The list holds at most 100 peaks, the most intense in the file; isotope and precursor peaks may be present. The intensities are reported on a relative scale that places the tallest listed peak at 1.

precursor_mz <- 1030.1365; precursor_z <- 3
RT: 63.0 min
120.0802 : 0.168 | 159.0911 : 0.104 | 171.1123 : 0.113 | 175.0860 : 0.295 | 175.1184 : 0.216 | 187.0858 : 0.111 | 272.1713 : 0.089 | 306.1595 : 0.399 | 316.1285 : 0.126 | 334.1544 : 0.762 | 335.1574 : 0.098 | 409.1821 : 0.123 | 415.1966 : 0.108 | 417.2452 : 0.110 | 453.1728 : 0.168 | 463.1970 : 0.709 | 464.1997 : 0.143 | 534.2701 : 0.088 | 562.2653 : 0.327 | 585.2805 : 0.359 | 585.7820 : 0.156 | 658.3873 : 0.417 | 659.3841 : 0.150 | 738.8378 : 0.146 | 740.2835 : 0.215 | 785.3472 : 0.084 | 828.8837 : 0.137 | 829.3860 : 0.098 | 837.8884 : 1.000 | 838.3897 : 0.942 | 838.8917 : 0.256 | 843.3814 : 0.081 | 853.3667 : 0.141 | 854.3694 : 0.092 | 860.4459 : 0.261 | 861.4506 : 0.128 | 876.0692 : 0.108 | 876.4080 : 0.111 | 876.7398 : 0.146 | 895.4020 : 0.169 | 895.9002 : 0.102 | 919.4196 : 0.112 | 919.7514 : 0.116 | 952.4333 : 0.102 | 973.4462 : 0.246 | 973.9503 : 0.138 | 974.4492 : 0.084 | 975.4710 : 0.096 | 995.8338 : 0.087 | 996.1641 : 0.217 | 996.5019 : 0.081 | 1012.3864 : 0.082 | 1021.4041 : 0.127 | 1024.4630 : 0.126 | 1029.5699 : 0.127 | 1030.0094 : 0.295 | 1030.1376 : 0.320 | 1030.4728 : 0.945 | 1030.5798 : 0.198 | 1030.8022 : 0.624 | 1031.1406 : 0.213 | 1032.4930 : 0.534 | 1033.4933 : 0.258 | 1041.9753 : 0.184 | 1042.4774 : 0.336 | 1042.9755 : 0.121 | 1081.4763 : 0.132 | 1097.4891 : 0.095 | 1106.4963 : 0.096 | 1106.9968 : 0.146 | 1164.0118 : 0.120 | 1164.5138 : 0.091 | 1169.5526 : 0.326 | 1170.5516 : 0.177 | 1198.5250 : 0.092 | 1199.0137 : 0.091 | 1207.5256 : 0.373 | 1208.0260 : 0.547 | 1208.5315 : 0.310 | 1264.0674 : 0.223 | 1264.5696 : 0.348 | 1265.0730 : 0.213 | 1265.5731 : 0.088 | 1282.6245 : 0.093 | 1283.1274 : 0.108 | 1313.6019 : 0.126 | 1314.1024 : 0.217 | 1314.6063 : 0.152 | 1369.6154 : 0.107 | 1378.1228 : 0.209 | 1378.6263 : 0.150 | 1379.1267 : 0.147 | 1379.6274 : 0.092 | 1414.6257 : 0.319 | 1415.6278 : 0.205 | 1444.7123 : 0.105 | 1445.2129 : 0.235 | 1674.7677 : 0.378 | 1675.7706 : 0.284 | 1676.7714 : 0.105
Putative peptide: FWEVISDEHGVDPTGSYHGDSDLQLER [99%]
Modified residues: none
Molecular formula: C135H194N36O48
Error: +1.0 ppm
Share of listed intensity explained: 82%
Backbone bonds with an ion: 18 of 26
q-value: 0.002
Precursor neutral mass: 3087.388 Da
Residues the ladder does not order: F1-W2, G10-V11, P13-T14, G15-Y17, S21-D22, L23-Q24, L25-E26
Explained peaks: 837.8884 -> y15(2+); 1030.4728 -> parent(3+) 13C; 838.3897 -> y15(2+) 13C; 334.1544 -> b2; 463.1970 -> b3; 1030.8022 -> parent(3+) 13C2; 1208.0260 -> y22(2+) 13C; 1032.4930 -> y9; 658.3873 -> y5; 306.1595 -> a2; 1674.7677 -> y15; 1207.5256 -> y22(2+); 585.2805 -> y10(2+); 1264.5696 -> y23(2+) 13C; 1042.4774 -> y19(2+) 13C; 562.2653 -> b4; 1169.5526 -> y10; 1030.1376 -> parent(3+); 1414.6257 -> b12; 1208.5315 -> y22(2+) 13C2; 1675.7706 -> y15 13C; 860.4459 -> y7; 1033.4933 -> y9 13C; 838.8917 -> y15(2+) 13C2; 973.4462 -> y18(2+); 1264.0674 -> y23(2+); 1314.1024 -> y24(2+) 13C; 175.1184 -> y1; 1265.0730 -> y23(2+) 13C2; 1031.1406 -> parent(3+) 13C3; 1378.1228 -> y25(2+); 1415.6278 -> b12 13C; 1041.9753 -> y19(2+); 1170.5516 -> y10 13C; 895.4020 -> y16(2+); 120.0802 -> Imm-F; 585.7820 -> y10(2+) 13C; 1314.6063 -> y24(2+) 13C2; 1378.6263 -> y25(2+) 13C; 1379.1267 -> y25(2+) 13C2; 738.8378 -> y13(2+); 1106.9968 -> y20(2+) 13C; 876.7398 -> y24(3+) 13C2; 464.1997 -> b3 13C; 973.9503 -> y18(2+) 13C; 828.8837 -> y15-H2O(2+); 861.4506 -> y7 13C; 1313.6019 -> y24(2+); 1024.4630 -> parent-NH3(3+); 316.1285 -> int WE; 409.1821 -> int HGVD; 1042.9755 -> y19(2+) 13C2; 1164.0118 -> y21(2+); 876.4080 -> y24(3+) 13C; 417.2452 -> y3; 415.1966 -> int WEV; 876.0692 -> y24(3+); 1369.6154 -> y25-NH3(2+); 1676.7714 -> y15 13C2; 159.0911 -> Imm-W; 895.9002 -> y16(2+) 13C; 829.3860 -> y15-H2O(2+) 13C; 335.1574 -> b2 13C; 975.4710 -> y8; 1106.4963 -> y20(2+); 1097.4891 -> y20-H2O(2+); 1198.5250 -> y22-H2O(2+); 1379.6274 -> y25(2+) 13C3; 1164.5138 -> y21(2+) 13C; 1265.5731 -> y23(2+) 13C3; 534.2701 -> a4; 974.4492 -> y18(2+) 13C2

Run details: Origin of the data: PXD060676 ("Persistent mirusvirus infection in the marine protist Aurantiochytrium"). Sample details: organism: Aurantiochytrium limacinum; strain: ATCC MYA-1381. Peptides were generated by digestion with trypsin. MS/MS on Orbitrap Fusion Lumos, fragmentation by HCD.